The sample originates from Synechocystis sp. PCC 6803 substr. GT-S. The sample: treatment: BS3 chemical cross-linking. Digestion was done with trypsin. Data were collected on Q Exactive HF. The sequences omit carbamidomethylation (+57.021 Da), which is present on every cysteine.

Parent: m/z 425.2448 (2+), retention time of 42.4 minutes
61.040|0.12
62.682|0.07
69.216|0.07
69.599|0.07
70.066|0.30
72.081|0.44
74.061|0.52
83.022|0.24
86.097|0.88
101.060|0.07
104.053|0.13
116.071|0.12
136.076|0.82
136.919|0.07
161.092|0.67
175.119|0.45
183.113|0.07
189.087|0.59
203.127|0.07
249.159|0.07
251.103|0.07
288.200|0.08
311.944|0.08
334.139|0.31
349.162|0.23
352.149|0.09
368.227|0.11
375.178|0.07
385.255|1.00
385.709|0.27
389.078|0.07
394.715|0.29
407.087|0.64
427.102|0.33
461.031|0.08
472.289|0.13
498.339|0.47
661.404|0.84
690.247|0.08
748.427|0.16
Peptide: TSYLPLR
How sure: 0.99
Modifications: none | Calculated monoisotopic mass: 848.4756 Da | Precursor mass error: -0.7 ppm | Explained intensity: 66% | Cleavages seen: 6 of 6 | From protein: Protein translocase subunit SecY (secY, P77964) | Species: Synechocystis sp. | Observed mass: 848.475 Da | Stretches of unproven order: none
Fragment assignments: {"70.066": "imm(P)", "74.061": "a1", "86.097": "imm(L/I)", "136.076": "imm(Y)", "161.092": "a2", "175.119": "y1", "189.087": "b2", "251.103": "int. SY", "288.200": "y2", "334.139": "b3-H2O", "352.149": "b3", "368.227": "y3-NH3", "385.255": "y3", "498.339": "y4", "661.404": "y5", "748.427": "y6"}